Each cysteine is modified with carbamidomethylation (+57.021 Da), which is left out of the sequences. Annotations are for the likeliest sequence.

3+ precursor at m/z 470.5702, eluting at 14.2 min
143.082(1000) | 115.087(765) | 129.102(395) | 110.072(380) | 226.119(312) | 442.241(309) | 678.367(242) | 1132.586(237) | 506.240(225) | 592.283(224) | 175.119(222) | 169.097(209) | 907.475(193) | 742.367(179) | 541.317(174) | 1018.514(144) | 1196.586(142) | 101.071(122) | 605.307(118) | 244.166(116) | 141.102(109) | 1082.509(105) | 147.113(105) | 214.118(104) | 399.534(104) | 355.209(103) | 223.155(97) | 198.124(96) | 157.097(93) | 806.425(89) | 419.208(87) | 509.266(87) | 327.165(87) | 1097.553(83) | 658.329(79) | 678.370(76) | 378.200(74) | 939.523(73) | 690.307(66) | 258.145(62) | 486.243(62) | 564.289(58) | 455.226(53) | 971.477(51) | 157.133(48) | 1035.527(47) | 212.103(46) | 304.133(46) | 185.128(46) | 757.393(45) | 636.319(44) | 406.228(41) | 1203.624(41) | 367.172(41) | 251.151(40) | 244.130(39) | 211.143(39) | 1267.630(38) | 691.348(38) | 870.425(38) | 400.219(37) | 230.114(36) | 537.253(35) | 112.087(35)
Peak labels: immonium Q (101.071), immonium H (110.072), immonium R-NH3 (112.087), a2 (115.087), internal-AP-CO (141.102), b2 (143.082), internal-AP (169.097), y1 (175.119), internal-PQ-CO (198.124), internal-QT-H2O (212.103), b3 (214.118), internal-PQ (226.119), internal-QT (230.114), internal-PQT (327.165), y3-CH4SO (355.209), internal-TQH (367.172), y10+++ (399.534), y3 (419.208), y4-CH4SO (442.241), internal-PQTQ (455.226), y8++ (486.243), y4 (506.240), internal-PQTQH (592.283), y5 (605.307), y6-CH4SO (678.370), internal-PQTQHV (691.348), y6 (742.367), y7-CH4SO (806.425), y7 (870.425), y8-CH4SO (907.475), y8 (971.477), y9-NH3 (1082.509), y10-CH4SO (1132.586), y10 (1196.586), y11-CH4SO (1203.624), y11 (1267.630)
Proposed peptide: AAAPQTQHVSPM[+15.9949]R
Estimated confidence: 99%
Also possible: n/a
PTMs: oxidation on M12 | Molecular formula: C58H96N20O19S | Calculated monoisotopic mass: 1408.6881 Da | Matched intensity: 71% | Backbone bonds with an ion: 9 of 12 | Protein's organism: Canis lupus | Observed mass: 1408.689 Da | Order not shown by the fragments: P4-Q5, P11-M12

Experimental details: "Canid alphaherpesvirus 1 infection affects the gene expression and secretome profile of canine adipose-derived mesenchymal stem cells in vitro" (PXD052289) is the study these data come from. The biological material was derived from Canis lupus familiaris. Sample conditions: material: secretome (conditioned medium) of adipose-derived mesenchymal stem cells; medium: DMEM low glucose. Digested with trypsin. Instrument used: Q Exactive Plus.